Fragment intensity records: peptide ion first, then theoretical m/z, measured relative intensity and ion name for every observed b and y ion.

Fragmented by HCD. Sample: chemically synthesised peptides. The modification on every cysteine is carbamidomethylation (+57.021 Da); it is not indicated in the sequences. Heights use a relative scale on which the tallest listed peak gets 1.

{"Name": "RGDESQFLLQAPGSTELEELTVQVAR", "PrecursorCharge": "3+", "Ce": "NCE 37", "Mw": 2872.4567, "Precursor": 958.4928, "peaks": [[175.119,0.280,"y(1)"],[246.156,0.220,"y(2)"],[329.157,0.180,"b(3)"],[337.149,0.080,"b(6)++"],[345.224,0.140,"y(3)"],[410.683,0.180,"b(7)++"],[458.199,0.120,"b(4)"],[467.225,0.140,"b(8)++"],[473.283,0.390,"y(4)"],[523.767,0.060,"b(9)++"],[545.231,0.070,"b(5)"],[572.352,0.300,"y(5)"],[623.315,0.120,"b(11)++"],[673.290,0.570,"b(6)"],[673.399,0.570,"y(6)"],[786.483,0.490,"y(7)"],[814.928,0.120,"y(15)++"],[820.358,1.000,"b(7)"],[850.447,0.020,"y(16)++"],[915.526,0.530,"y(8)"],[933.442,0.980,"b(8)"],[1027.560,0.050,"y(19)++"],[1044.568,0.610,"y(9)"],[1046.526,0.540,"b(9)"],[1157.652,0.450,"y(10)"],[1174.585,0.510,"b(10)"],[1245.622,0.550,"b(11)"],[1286.695,0.200,"y(11)"],[1330.674,0.020,"y(24)++"],[1387.743,0.120,"y(12)"],[1399.696,0.020,"b(13)"],[1474.775,0.070,"y(13)"],[1531.796,0.130,"y(14)"],[1628.849,0.580,"y(15)"],[1699.886,0.080,"y(16)"],[1716.819,0.030,"b(16)"]]}

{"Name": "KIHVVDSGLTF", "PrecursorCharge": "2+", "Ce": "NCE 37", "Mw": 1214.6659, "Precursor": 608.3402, "peaks": [[166.086,1.000,"y(1)"],[242.186,0.040,"b(2)"],[267.134,0.740,"y(2)"],[289.195,0.010,"b(5)++"],[379.245,0.180,"b(3)"],[418.735,0.110,"b(8)++"],[478.314,0.210,"b(4)"],[525.801,0.020,"b(10)++"],[577.382,0.110,"b(5)"],[692.409,0.090,"b(6)"],[779.441,0.040,"b(7)"],[836.462,0.550,"b(8)"],[949.547,0.310,"b(9)"],[1050.594,0.020,"b(10)"]]}

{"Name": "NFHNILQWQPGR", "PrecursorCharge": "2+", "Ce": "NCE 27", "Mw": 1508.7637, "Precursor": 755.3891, "peaks": [[175.119,0.060,"y(1)"],[329.193,0.360,"y(3)"],[399.178,0.210,"b(3)"],[457.252,0.140,"y(4)"],[513.220,0.210,"b(4)"],[624.833,1.000,"y(10)++"],[626.305,0.310,"b(5)"],[643.331,0.180,"y(5)"],[698.368,0.050,"y(11)++"],[739.389,0.060,"b(6)"],[771.390,0.220,"y(6)"],[867.447,0.080,"b(7)"],[884.474,0.490,"y(7)"],[997.558,0.220,"y(8)"],[1053.526,0.050,"b(8)"],[1111.601,0.510,"y(9)"],[1181.585,0.220,"b(9)"],[1248.660,0.160,"y(10)"]]}

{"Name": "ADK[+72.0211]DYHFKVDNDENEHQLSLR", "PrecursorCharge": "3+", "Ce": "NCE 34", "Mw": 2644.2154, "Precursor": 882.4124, "peaks": [[175.119,0.832,"y(1)"],[187.071,0.103,"b(2)"],[288.203,0.132,"y(2)"],[375.235,0.510,"y(3)"],[377.222,0.426,"y(6)++"],[387.187,0.367,"b(3)"],[488.319,0.599,"y(4)"],[498.765,0.180,"y(8)++"],[502.214,0.447,"b(4)"],[563.286,0.145,"y(9)++"],[616.378,1.000,"y(5)"],[620.799,0.101,"y(10)++"],[665.278,0.171,"b(5)"],[677.821,0.231,"y(11)++"],[735.334,0.235,"y(12)++"],[753.437,0.871,"y(6)"],[784.869,0.184,"y(13)++"],[802.337,0.499,"b(6)"],[848.916,0.340,"y(14)++"],[922.450,0.332,"y(15)++"],[946.900,0.096,"b(15)++"],[949.405,0.283,"b(7)"],[990.980,0.243,"y(16)++"],[996.522,0.597,"y(8)"],[1015.430,0.088,"b(16)++"],[1072.511,0.102,"y(17)++"],[1077.500,0.173,"b(8)"],[1079.459,0.104,"b(17)++"],[1125.565,0.352,"y(9)"],[1130.025,0.112,"y(18)++"],[1240.592,0.229,"y(10)"],[1291.595,0.113,"b(10)"],[1354.635,0.231,"y(11)"],[1469.661,0.334,"y(12)"],[1520.665,0.106,"b(12)"],[1568.730,0.161,"y(13)"],[1696.825,0.105,"y(14)"]]}

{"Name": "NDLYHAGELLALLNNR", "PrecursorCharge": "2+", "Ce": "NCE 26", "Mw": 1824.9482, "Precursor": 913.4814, "peaks": [[175.119,0.050,"y(1)"],[230.077,0.200,"b(2)"],[289.162,0.040,"y(2)"],[343.161,0.530,"b(3)"],[403.205,0.160,"y(3)"],[506.225,0.110,"b(4)"],[516.289,0.210,"y(4)"],[599.299,0.020,"b(11)++"],[629.373,0.200,"y(5)"],[643.283,0.440,"b(5)"],[660.873,1.000,"y(12)++"],[700.410,0.310,"y(6)"],[714.321,0.500,"b(6)"],[742.404,0.340,"y(13)++"],[771.342,0.080,"b(7)"],[798.946,0.400,"y(14)++"],[813.494,0.280,"y(7)"],[856.460,0.090,"y(15)++"],[900.385,0.220,"b(8)"],[926.578,0.240,"y(8)"],[1013.469,0.170,"b(9)"],[1055.621,0.110,"y(9)"],[1112.642,0.900,"y(10)"],[1126.553,0.140,"b(10)"],[1183.679,0.860,"y(11)"],[1197.590,0.150,"b(11)"],[1310.674,0.120,"b(12)"],[1320.738,0.540,"y(12)"],[1423.758,0.060,"b(13)"],[1483.802,0.120,"y(13)"],[1651.844,0.020,"b(15)"]]}

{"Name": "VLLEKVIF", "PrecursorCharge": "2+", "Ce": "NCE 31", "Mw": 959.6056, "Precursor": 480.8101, "peaks": [[166.086,0.430,"y(1)"],[213.160,1.000,"b(2)"],[326.244,0.100,"b(3)"],[455.286,0.120,"b(4)"],[506.334,0.230,"y(4)"],[583.381,0.990,"b(5)"],[635.376,0.300,"y(5)"],[682.450,0.330,"b(6)"],[748.460,0.500,"y(6)"],[795.534,0.110,"b(7)"]]}

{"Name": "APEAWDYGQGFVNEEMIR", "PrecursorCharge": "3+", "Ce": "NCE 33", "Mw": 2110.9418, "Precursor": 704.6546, "peaks": [[169.097,0.071,"b(2)"],[175.119,0.268,"y(1)"],[288.203,0.118,"y(2)"],[298.140,0.245,"b(3)"],[369.177,0.109,"b(4)"],[419.243,0.178,"y(3)"],[548.286,0.285,"y(4)"],[555.256,0.113,"b(5)"],[670.283,0.188,"b(6)"],[677.329,0.234,"y(5)"],[791.372,1.000,"y(6)"],[833.346,0.103,"b(7)"],[890.368,0.045,"b(8)"],[890.440,0.612,"y(7)"],[1018.427,0.039,"b(9)"],[1037.508,0.132,"y(8)"],[1075.448,0.115,"b(10)"],[1094.530,0.269,"y(9)"],[1222.516,0.074,"b(11)"],[1279.610,0.029,"y(11)"]]}

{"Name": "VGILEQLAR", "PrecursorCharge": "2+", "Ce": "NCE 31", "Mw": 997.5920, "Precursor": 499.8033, "peaks": [[157.097,0.090,"b(2)"],[175.119,0.080,"y(1)"],[246.156,0.090,"y(2)"],[270.181,0.300,"b(3)"],[359.240,0.090,"y(3)"],[365.216,0.070,"y(6)++"],[383.265,0.030,"b(4)"],[421.758,0.050,"y(7)++"],[487.299,0.310,"y(4)"],[616.341,0.770,"y(5)"],[640.366,0.010,"b(6)"],[729.425,1.000,"y(6)"],[842.509,0.140,"y(7)"],[899.531,0.470,"y(8)"]]}

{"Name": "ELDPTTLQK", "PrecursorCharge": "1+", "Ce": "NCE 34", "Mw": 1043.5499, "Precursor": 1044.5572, "peaks": [[147.113,0.030,"y(1)"],[243.134,0.020,"b(2)"],[275.171,0.160,"y(2)"],[358.161,0.070,"b(3)"],[388.255,0.220,"y(3)"],[455.214,0.020,"b(4)"],[489.303,0.230,"y(4)"],[556.261,0.030,"b(5)"],[590.351,0.060,"y(5)"],[657.309,0.160,"b(6)"],[687.404,1.000,"y(6)"],[770.393,0.180,"b(7)"],[802.430,0.090,"y(7)"],[898.452,0.050,"b(8)"],[915.515,0.020,"y(8)"]]}

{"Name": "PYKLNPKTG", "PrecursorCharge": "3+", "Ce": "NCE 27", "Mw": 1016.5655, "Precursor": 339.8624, "peaks": [[177.087,0.420,"y(2)"],[201.621,0.240,"y(4)++"],[261.123,0.120,"b(2)"],[379.232,0.330,"y(7)++"],[402.235,1.000,"y(4)"],[421.250,0.170,"b(7)++"],[460.764,0.840,"y(8)++"],[502.302,0.320,"b(4)"],[516.278,0.200,"y(5)"],[629.362,0.380,"y(6)"],[757.457,0.120,"y(7)"]]}

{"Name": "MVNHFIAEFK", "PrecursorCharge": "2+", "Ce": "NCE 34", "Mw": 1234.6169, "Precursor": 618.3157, "peaks": [[147.113,0.560,"y(1)"],[231.116,0.188,"b(2)"],[294.181,1.000,"y(2)"],[423.224,0.094,"y(3)"],[446.240,0.321,"y(7)++"],[494.261,0.540,"y(4)"],[607.345,0.431,"y(5)"],[754.413,0.915,"y(6)"],[813.408,0.031,"b(7)"],[891.472,0.285,"y(7)"]]}

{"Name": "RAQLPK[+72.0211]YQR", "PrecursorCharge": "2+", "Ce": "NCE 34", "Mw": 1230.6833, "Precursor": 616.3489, "peaks": [[175.119,1.000,"y(1)"],[228.146,0.072,"b(2)"],[356.204,0.151,"b(3)"],[382.208,0.074,"y(5)++"],[383.732,0.099,"b(6)++"],[466.241,0.091,"y(3)"],[469.288,0.430,"b(4)"],[566.341,0.124,"b(5)"],[763.410,0.558,"y(5)"],[766.457,0.484,"b(6)"],[876.494,0.175,"y(6)"],[929.520,0.264,"b(7)"],[1004.552,0.399,"y(7)"],[1057.579,0.368,"b(8)"],[1075.589,0.648,"y(8)"]]}